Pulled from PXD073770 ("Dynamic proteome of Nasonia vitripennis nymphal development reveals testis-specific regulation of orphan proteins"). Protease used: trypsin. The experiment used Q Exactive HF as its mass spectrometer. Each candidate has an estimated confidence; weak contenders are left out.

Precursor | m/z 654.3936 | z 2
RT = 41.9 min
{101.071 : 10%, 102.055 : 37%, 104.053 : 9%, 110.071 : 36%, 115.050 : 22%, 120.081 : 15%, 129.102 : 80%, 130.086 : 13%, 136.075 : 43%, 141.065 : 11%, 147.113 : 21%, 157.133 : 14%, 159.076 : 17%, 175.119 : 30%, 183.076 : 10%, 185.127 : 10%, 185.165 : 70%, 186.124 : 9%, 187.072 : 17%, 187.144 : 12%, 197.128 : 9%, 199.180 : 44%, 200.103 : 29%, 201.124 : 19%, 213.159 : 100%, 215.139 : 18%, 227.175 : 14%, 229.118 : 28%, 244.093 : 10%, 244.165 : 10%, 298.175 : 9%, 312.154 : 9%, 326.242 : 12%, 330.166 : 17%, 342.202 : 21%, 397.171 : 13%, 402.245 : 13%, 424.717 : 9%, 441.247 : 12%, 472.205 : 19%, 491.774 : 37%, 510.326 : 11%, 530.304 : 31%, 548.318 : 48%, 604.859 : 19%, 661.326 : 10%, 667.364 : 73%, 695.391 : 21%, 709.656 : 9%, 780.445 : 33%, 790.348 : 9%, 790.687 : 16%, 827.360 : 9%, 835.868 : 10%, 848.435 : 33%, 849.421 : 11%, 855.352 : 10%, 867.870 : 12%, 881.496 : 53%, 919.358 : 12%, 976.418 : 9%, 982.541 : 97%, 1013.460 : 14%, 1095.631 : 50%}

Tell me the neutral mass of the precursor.
A neutral mass of 1306.773 Da follows from (m/z − 1.00728) × 2.

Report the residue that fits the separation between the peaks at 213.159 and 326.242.
Difference 113.083, in line with leucine or isoleucine (L/I) (residue mass 113.084).

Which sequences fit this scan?
  VLITTLHQNLR: 99%

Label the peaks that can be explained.
y1 175.119; y3 402.245; y4 530.304; y5 667.364; y6 780.445; y7 881.496; y7(2+) 441.247; y8 982.541; y8(2+) 491.774; y9 1095.631; y9(2+) 548.318; y10(2+) 604.859; b2 213.159; b3 326.242; b5-18 510.326; a2 185.165; internal IT-28 187.144; internal IT-18 197.128; internal LI-28 199.180; internal IT 215.139; internal LI 227.175; imm. Q 101.071; imm. H 110.071

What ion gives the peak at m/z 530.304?
It is y4 at m/z 530.304: the last 4 residues (QNLR), charge 1+.

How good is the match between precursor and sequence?
Theory gives m/z 654.3933; the error is then +0.4 ppm.

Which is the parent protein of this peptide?
DZF domain-containing protein (100123746, A0A7M7G9T6), residues 179 to 189.